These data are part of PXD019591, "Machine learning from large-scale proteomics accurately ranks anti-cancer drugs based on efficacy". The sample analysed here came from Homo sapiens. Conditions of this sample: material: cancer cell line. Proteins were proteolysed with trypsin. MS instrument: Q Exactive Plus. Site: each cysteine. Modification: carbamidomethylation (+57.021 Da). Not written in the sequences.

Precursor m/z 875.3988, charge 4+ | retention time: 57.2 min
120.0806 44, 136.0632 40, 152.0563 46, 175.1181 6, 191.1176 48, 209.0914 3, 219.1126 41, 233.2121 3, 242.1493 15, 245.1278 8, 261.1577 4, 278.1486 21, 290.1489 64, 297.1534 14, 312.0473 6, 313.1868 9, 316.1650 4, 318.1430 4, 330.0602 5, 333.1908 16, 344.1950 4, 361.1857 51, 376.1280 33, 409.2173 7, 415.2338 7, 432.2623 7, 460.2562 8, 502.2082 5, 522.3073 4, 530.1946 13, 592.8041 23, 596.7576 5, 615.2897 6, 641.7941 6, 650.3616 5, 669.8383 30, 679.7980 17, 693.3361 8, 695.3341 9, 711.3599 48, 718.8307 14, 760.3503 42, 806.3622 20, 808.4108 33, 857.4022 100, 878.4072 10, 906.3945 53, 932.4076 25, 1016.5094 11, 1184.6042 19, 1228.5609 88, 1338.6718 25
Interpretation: AFAAVPTSHPPEDAPAQPPT[+79.9663]PGPAAS[+79.9663]PEQLSFR
Confidence: 90%
Modified residues: phosphorylation on T20 and phosphorylation on S26
Precursor error: -0.9 ppm
Share of listed intensity explained: 68%
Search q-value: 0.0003
Protein: Protein scribble homolog (SCRIB, Q14160)
Protein positions: 1323-1355
Organism: Homo sapiens
Precursor neutral mass: 3497.566 Da
Fragment ions: 120.0806 (imm F) | 175.1181 (y1) | 191.1176 (a2) | 219.1126 (b2) | 242.1493 (int(QL)) | 290.1489 (b3) | 297.1534 (int(PAQ)) | 333.1908 (a4) | 361.1857 (b4) | 376.1280 (int(PPT[+79.9663])) | 409.2173 (y3) | 432.2623 (a5) | 460.2562 (b5) | 522.3073 (y4) | 592.8041 (y11-H3PO4 2+) | 641.7941 (y11 2+) | 650.3616 (y5) | 669.8383 (y13-H3PO4 2+) | 718.8307 (y13 2+) | 760.3503 (y14-H3PO4 2+) | 857.4022 (y16-H3PO4 2+) | 906.3945 (y16 2+) | 1016.5094 (y9-H3PO4) | 1184.6042 (y11-H3PO4) | 1228.5609 (b25 2+) | 1338.6718 (y13-H3PO4)